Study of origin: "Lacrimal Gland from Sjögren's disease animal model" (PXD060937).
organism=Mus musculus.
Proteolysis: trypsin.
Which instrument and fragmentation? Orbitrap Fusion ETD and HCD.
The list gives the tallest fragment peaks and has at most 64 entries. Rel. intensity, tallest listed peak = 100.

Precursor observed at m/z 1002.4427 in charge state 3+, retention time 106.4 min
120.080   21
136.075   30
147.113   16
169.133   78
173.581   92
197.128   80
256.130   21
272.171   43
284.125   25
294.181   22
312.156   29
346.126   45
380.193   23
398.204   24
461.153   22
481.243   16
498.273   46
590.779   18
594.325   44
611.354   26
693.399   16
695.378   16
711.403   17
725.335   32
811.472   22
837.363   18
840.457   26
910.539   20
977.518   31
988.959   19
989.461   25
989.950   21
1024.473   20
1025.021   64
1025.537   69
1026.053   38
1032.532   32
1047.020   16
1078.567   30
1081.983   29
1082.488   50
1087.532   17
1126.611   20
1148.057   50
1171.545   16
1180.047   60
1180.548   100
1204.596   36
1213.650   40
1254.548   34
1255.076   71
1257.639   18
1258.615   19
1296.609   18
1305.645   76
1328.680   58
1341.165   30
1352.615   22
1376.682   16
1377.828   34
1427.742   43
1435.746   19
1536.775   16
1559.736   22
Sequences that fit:
1. DSVPVC(mmts)PVDASGC(mmts)FTEEVTHFVGQYVK (99%)
Precursor error: -1.7 ppm; Intensity explained: 34%; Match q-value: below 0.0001; Source protein: Isoleucine--tRNA ligase, cytoplasmic (Iars1, Q8BU30); Residues: 345-371; Observed mass: 3004.306 Da; Order not fixed by the main ion series: D1-V3, P4-V5, P7-V8, S11-F14, E16-V18, G23-V26
Fragment matches:
* 120.080 = immonium F
* 136.075 = immonium Y
* 147.113 = y_1
* 284.125 = b_3-H2O
* 312.156 = internal-PVD
* 346.126 = internal-PVC(mmts)
* 461.153 = internal-C(mmts)PVD
* 594.325 = y_5
* 693.399 = y_6
* 840.457 = y_7
* 977.518 = y_8
* 988.959 = y_17++
* 989.461 = y_17++ M+1
* 1024.473 = y_18++
* 1078.567 = y_9
* 1081.983 = y_19++
* 1082.488 = y_19++ M+1
* 1171.545 = y_21-NH3++
* 1180.047 = y_21++
* 1180.548 = y_21++ M+1
* 1254.548 = y_22++
* 1352.615 = y_24++
* 1435.746 = y_12
* 1536.775 = y_13